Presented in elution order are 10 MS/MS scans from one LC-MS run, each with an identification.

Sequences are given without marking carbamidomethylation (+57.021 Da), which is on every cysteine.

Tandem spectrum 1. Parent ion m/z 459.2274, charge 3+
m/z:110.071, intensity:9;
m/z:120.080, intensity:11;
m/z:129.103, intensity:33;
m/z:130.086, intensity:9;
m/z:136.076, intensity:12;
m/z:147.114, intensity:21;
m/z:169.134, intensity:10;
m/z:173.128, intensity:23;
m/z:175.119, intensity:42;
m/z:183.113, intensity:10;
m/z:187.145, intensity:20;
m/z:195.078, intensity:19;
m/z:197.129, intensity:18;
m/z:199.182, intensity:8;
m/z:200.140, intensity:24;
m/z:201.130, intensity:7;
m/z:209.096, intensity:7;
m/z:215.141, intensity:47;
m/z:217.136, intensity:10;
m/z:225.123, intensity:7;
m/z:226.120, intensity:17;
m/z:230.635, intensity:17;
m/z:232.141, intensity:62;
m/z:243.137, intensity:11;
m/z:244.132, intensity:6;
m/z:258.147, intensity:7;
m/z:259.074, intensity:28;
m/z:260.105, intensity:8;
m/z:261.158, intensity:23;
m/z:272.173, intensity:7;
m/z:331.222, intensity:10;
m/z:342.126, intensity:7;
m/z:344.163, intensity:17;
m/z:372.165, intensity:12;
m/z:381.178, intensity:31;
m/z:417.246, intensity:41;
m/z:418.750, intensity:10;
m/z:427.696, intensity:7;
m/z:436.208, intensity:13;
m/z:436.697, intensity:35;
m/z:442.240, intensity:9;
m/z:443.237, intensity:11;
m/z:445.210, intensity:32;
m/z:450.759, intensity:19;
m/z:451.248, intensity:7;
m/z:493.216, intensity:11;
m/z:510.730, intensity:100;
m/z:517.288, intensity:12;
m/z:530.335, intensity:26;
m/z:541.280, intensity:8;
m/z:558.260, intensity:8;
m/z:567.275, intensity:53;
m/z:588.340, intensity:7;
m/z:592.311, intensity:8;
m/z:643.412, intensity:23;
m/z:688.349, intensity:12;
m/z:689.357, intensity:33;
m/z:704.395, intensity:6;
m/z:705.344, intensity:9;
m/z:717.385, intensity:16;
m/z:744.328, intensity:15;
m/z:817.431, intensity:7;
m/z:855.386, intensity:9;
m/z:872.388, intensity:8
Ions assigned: [(175.119, "y1"), (331.222, "y2"), (230.635, "y3(2+)"), (381.178, "y6(2+)"), (445.210, "y7(2+)"), (510.730, "y8(2+)"), (567.275, "y9(2+)"), (243.137, "b2"), (443.237, "y3-NH3"), (558.260, "y4-NH3"), (344.163, "y5-NH3(2+)"), (744.328, "y6-NH3"), (872.388, "y7-NH3"), (436.208, "y7-H2O(2+)"), (436.697, "y7-NH3(2+)"), (225.123, "b2-H2O"), (215.141, "a2")]
Plausible peptides:
* ELIMQGEDERR, 0.99
Calculated mass: 1374.6562 Da
Precursor mass error: +3.1 ppm
Share of listed intensity explained: 39%
Bonds covered: 7 of 10
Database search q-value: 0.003

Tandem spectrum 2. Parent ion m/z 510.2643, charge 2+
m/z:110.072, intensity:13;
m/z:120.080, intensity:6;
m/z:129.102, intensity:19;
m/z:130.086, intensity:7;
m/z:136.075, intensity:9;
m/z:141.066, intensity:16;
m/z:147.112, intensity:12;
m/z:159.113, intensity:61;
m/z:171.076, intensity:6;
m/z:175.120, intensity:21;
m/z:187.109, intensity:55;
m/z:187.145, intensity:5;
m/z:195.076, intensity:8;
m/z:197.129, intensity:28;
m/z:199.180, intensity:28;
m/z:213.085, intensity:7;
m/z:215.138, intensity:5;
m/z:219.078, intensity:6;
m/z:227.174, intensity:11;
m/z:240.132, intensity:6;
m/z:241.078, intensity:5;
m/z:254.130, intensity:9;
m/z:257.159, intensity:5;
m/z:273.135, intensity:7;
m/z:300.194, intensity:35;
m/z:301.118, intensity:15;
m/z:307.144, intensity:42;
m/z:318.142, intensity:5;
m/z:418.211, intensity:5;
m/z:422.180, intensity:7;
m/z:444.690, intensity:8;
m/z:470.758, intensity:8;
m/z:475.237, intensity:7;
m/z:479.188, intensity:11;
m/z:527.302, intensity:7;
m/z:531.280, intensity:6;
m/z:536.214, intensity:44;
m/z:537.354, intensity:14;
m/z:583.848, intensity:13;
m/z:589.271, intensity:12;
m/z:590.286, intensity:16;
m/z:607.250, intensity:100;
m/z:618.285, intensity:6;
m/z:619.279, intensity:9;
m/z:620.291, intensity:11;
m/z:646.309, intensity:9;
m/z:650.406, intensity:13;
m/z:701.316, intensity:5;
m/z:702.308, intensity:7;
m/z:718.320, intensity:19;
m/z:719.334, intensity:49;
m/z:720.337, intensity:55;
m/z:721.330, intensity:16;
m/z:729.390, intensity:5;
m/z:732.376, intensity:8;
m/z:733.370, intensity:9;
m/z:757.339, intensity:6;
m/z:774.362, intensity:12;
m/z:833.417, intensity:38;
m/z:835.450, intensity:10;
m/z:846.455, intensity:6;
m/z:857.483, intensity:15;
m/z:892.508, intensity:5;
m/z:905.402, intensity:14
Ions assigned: [(147.112, "y1"), (307.144, "y2"), (479.188, "y4"), (536.214, "y5"), (607.250, "y6"), (720.337, "y7"), (833.417, "y8"), (187.109, "b2"), (300.194, "b3"), (129.102, "y1-H2O"), (130.086, "y1-NH3"), (159.113, "a2"), (199.180, "int(LI-CO)"), (227.174, "int(LI)")]
Plausible peptides:
* SVLIAGGDCK, 0.99
Calculated mass: 1018.5117 Da
Precursor mass error: +2.3 ppm
Share of listed intensity explained: 50%
Bonds covered: 7 of 9
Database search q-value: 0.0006

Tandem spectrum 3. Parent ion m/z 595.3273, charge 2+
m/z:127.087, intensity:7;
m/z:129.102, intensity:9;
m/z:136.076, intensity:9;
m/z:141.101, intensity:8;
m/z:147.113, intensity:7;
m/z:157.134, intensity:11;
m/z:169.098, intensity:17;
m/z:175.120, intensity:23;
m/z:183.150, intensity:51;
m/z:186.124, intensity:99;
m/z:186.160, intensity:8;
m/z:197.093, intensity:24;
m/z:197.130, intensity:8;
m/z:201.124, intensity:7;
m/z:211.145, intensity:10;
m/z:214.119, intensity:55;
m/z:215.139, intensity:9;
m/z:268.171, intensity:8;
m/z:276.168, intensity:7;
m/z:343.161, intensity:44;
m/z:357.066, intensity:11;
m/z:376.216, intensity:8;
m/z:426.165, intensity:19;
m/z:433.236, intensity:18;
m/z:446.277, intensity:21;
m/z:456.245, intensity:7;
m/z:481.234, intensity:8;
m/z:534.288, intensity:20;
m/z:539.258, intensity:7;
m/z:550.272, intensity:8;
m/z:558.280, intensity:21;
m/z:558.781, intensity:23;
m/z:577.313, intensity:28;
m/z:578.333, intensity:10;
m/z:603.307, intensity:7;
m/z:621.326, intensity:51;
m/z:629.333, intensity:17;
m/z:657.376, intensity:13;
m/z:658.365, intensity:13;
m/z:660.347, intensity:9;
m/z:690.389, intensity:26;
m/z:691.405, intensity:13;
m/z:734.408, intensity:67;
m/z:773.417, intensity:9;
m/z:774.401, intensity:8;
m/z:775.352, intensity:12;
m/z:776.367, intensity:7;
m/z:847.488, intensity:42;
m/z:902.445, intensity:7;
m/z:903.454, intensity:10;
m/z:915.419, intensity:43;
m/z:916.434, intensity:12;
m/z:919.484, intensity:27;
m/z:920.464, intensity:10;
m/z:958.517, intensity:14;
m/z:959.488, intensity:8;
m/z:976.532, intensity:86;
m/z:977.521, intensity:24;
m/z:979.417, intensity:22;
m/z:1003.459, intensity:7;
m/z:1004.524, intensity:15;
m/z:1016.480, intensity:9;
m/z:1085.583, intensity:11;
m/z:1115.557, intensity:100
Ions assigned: [(147.113, "y1"), (376.216, "y4"), (433.236, "y5"), (534.288, "y6"), (621.326, "y7"), (734.408, "y8"), (847.488, "y9"), (976.532, "y10"), (214.119, "b2"), (343.161, "b3"), (456.245, "b4"), (129.102, "y1-H2O"), (201.124, "y2-NH3"), (603.307, "y7-H2O"), (958.517, "y10-H2O"), (197.093, "b2-NH3"), (186.124, "a2")]
Plausible peptides:
* NVEILSTGGTAK, 0.99
Calculated mass: 1188.6350 Da
Precursor mass error: +4.2 ppm
Share of listed intensity explained: 43%
Bonds covered: 8 of 11
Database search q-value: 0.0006

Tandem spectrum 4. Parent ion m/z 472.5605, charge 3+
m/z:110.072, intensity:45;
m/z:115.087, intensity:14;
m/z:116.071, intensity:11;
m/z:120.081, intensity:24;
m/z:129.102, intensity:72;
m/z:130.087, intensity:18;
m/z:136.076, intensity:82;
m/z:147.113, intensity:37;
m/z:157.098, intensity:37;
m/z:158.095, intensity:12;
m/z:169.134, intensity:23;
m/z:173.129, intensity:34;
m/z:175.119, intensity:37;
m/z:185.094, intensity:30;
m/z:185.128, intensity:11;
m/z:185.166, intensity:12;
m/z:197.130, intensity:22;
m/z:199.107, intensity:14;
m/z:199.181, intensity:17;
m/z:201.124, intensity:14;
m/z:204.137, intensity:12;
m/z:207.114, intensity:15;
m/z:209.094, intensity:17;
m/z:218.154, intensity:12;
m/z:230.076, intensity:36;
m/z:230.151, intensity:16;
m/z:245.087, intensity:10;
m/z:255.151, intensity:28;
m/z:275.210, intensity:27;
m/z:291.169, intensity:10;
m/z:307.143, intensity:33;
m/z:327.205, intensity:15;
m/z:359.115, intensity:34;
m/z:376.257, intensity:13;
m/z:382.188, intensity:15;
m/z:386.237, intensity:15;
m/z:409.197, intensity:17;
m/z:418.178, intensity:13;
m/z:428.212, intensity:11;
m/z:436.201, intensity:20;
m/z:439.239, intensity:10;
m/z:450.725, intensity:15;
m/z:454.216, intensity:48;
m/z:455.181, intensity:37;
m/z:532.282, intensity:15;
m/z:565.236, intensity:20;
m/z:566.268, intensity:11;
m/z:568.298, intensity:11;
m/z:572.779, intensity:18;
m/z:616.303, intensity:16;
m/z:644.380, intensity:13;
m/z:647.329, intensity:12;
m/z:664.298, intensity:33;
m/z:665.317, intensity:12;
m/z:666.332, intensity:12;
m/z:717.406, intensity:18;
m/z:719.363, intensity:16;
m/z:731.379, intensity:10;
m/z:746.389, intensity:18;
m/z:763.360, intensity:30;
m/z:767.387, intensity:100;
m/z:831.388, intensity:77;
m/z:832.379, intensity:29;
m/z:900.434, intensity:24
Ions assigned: [(147.113, "y1"), (307.143, "y2"), (565.236, "y4"), (664.298, "y5"), (763.360, "y6"), (382.188, "y6(2+)"), (900.434, "y7"), (450.725, "y7(2+)"), (572.779, "y9(2+)"), (616.303, "y10(2+)"), (185.094, "b2"), (129.102, "y1-H2O"), (130.087, "y1-NH3"), (418.178, "y3-H2O"), (157.098, "a2"), (110.072, "H immonium"), (120.081, "F immonium")]
Plausible peptides:
* SPSPFHVVEECK, 0.99
Calculated mass: 1414.6551 Da
Precursor mass error: +3.2 ppm
Share of listed intensity explained: 31%
Bonds covered: 8 of 11
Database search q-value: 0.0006

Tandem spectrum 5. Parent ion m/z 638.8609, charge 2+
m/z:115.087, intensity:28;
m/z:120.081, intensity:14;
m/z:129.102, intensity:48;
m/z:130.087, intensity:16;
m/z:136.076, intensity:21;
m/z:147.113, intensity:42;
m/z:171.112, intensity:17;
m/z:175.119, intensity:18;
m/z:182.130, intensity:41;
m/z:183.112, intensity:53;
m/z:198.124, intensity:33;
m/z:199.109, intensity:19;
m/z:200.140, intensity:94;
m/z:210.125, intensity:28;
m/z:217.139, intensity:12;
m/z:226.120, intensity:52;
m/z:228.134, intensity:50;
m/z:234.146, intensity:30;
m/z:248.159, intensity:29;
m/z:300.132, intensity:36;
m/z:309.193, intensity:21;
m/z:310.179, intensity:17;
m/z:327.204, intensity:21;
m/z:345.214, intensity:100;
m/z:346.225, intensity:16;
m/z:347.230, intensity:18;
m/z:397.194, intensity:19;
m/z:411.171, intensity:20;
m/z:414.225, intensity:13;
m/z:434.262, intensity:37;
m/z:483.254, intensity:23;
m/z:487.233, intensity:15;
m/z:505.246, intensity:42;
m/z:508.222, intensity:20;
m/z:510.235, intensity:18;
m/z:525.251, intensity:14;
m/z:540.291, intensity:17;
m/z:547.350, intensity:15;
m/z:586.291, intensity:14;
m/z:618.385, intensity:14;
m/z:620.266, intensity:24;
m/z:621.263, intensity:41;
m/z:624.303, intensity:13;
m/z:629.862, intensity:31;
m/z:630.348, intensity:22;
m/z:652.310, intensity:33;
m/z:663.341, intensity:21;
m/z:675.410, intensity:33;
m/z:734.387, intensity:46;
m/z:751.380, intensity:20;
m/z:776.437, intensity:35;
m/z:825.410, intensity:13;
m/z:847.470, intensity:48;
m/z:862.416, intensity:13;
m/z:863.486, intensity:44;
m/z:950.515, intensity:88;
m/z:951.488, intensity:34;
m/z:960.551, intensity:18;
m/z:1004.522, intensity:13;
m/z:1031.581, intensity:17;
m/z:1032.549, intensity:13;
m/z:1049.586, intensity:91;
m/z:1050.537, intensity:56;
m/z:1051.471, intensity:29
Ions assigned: [(147.113, "y1"), (234.146, "y2"), (347.230, "y3"), (434.262, "y4"), (547.350, "y5"), (618.385, "y6"), (675.410, "y7"), (863.486, "y9"), (950.515, "y10"), (1049.586, "y11"), (228.134, "b2"), (327.204, "b3"), (129.102, "y1-H2O"), (130.087, "y1-NH3"), (1031.581, "y11-H2O"), (210.125, "b2-H2O"), (309.193, "b3-H2O"), (310.179, "b3-NH3"), (483.254, "b5-H2O"), (200.140, "a2"), (630.348, "prec-NH3(2+)")]
Plausible peptides:
* QVVSSTGALSLSK, 0.99
Calculated mass: 1275.7034 Da
Precursor mass error: +3.0 ppm
Share of listed intensity explained: 39%
Bonds covered: 10 of 12
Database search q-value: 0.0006

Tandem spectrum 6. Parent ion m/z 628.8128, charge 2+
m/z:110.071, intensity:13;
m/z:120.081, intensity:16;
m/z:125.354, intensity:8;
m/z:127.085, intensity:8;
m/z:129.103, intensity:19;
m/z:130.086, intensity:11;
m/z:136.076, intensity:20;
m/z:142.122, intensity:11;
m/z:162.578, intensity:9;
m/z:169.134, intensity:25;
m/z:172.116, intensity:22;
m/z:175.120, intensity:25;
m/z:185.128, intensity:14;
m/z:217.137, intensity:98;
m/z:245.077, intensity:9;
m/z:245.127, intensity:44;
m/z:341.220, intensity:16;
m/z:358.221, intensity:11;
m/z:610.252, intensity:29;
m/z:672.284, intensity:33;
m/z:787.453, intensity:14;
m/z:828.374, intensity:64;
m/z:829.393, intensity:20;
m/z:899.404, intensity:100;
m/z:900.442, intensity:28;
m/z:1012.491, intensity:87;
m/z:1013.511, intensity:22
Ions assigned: [(175.120, "y1"), (672.284, "y5"), (828.374, "y7"), (899.404, "y8"), (1012.491, "y9"), (245.127, "b2"), (358.221, "b3"), (217.137, "a2"), (185.128, "int(IA)"), (341.220, "int(IAGV)"), (136.076, "Y immonium")]
Plausible peptides:
* MIIAGVSCYSR, 0.99
Calculated mass: 1255.6053 Da
Precursor mass error: +4.6 ppm
Share of listed intensity explained: 66%
Bonds covered: 5 of 10
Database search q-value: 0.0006

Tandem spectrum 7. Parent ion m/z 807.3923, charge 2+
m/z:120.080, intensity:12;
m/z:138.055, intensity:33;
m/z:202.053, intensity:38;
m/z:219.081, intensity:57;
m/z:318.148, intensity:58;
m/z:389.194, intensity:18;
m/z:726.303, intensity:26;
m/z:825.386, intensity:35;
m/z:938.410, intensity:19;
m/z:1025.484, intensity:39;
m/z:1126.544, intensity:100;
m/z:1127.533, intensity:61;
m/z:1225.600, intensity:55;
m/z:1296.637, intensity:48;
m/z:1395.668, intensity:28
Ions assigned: [(726.303, "y5"), (1025.484, "y8"), (1126.544, "y9"), (1225.600, "y10"), (1296.637, "y11"), (219.081, "b2"), (318.148, "b3")]
Plausible peptides:
* AM[Oxidation]VAVTSLVNNYCR, 0.90
Calculated mass: 1612.7701 Da
Precursor mass error: -0.1 ppm
Share of listed intensity explained: 61%
Bonds covered: 6 of 13
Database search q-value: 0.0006

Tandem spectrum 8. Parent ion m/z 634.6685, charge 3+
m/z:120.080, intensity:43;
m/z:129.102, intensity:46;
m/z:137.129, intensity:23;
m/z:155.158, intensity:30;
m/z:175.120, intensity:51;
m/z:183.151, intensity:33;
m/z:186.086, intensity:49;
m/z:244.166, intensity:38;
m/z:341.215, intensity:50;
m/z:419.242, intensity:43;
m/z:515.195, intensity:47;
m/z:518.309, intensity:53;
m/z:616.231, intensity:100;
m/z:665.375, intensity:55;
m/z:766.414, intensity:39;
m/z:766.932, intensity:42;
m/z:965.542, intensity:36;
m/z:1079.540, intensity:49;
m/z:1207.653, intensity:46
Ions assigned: [(175.120, "y1"), (419.242, "y3"), (518.309, "y4"), (665.375, "y5"), (1079.540, "y9"), (1207.653, "y10"), (766.414, "y13(2+)"), (186.086, "b3"), (120.080, "F immonium")]
Plausible peptides:
* GAGGQPLNKDGELFVFPR, 0.90
Calculated mass: 1900.9795 Da
Precursor mass error: +2.2 ppm
Share of listed intensity explained: 49%
Bonds covered: 8 of 17
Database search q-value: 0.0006

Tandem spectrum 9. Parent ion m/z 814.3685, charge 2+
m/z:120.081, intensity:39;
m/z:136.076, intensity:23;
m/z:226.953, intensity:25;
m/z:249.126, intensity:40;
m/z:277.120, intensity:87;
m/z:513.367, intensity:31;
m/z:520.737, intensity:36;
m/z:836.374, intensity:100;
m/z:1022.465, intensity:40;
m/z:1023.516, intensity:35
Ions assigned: [(836.374, "y7"), (1022.465, "y8"), (277.120, "b2"), (249.126, "a2"), (120.081, "F immonium"), (136.076, "Y immonium")]
Plausible peptides:
* FEVTEWPQEDYGK, 0.90
Calculated mass: 1626.7202 Da
Precursor mass error: +1.4 ppm
Share of listed intensity explained: 72%
Bonds covered: 3 of 12
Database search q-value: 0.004

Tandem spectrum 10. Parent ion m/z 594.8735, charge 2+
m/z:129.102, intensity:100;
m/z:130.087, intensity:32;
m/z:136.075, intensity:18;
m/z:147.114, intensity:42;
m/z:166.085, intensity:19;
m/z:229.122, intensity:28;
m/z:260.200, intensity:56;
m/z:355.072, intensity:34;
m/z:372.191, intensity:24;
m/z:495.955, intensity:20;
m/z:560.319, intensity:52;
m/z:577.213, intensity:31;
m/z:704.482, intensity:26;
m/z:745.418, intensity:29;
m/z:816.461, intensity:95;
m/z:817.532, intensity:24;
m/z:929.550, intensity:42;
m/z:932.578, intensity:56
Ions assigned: [(147.114, "y1"), (260.200, "y2"), (704.482, "y6"), (932.578, "y8"), (372.191, "b3"), (745.418, "b6"), (816.461, "b7"), (929.550, "b8"), (129.102, "y1-H2O"), (130.087, "y1-NH3"), (229.122, "int(DL)")]
Plausible peptides:
* KQDLIFAILK, 0.99
Calculated mass: 1187.7278 Da
Precursor mass error: +3.9 ppm
Share of listed intensity explained: 73%
Bonds covered: 7 of 9
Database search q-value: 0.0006

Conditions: Metaproteomic profiling of the symbiont-bearing trophosome of a methane-seep tubeworm, integrated with symbiont genome and holobiont transcriptome data, to study host-symbiont interdependence. Trophosome tissue from three individuals served as replicates; there are no experimental treatment groups. Trophosome proteins extracted, separated by SDS-PAGE, in-gel trypsin digested; LC-MS/MS on LTQ Orbitrap; Mascot search against host and symbiont databases, emPAI quantitation. The sample: organism: Paraescarpia echinospica with endosymbiont; material: trophosome; setting: deep-sea cold seep. The digest was prepared with trypsin. The spectra were recorded on LTQ Orbitrap.